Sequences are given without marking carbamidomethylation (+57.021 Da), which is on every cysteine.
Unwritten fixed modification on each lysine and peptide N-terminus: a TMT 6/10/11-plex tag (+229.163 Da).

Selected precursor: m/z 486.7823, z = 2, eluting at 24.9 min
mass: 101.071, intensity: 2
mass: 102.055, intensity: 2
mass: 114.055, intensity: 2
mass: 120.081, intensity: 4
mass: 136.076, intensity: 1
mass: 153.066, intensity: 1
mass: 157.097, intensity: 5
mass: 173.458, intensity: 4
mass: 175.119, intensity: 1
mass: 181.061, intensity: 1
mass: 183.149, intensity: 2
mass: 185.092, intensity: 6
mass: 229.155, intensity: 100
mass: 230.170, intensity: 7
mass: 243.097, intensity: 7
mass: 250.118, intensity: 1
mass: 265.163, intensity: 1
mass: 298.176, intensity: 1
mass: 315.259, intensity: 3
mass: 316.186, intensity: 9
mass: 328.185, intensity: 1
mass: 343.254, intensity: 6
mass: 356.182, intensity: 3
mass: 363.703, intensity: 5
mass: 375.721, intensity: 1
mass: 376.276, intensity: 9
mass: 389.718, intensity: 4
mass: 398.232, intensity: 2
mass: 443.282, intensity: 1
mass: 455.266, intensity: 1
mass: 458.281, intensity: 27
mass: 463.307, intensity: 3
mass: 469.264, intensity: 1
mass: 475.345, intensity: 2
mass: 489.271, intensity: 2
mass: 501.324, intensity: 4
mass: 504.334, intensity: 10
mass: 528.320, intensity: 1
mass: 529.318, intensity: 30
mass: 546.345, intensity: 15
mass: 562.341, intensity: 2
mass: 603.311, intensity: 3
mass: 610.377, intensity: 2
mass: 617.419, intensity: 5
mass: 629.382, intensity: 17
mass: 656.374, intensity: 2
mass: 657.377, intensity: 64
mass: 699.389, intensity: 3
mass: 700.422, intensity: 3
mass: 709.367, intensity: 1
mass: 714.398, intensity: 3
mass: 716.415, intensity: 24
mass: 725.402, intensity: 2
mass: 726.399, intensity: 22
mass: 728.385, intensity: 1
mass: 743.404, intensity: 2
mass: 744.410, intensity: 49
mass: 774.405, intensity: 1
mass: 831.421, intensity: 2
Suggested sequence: LDAQSPL
Conf.: secure, 98%
Chemical formula: C40[13C]4H74N9[15N]O14
Calculated mass: 971.5491 Da
Matched intensity: 76%
Backbone bonds with an ion: 5 of 6
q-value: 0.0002
Taxon: Homo sapiens
Order not shown by the fragments: P6-L7
Ion assignments: y2 = 229.155; y3 = 316.186; b1 = 343.254; b2 = 458.281; b3 = 529.318; b4 = 657.377; b5 = 744.410; y3-H2O = 298.176; b5-H2O = 726.399; a1 = 315.259; a3 = 501.324; a4 = 629.382; a5 = 716.415; internal-SP-CO = 157.097; internal-SP = 185.092; imm(Q) = 101.071; intact tag = 230.170

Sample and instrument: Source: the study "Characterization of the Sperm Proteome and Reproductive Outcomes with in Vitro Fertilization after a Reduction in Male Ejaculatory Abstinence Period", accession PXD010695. Species of origin: Homo sapiens. Digest: trypsin. The instrument was Orbitrap Fusion, and the fragmentation method was HCD.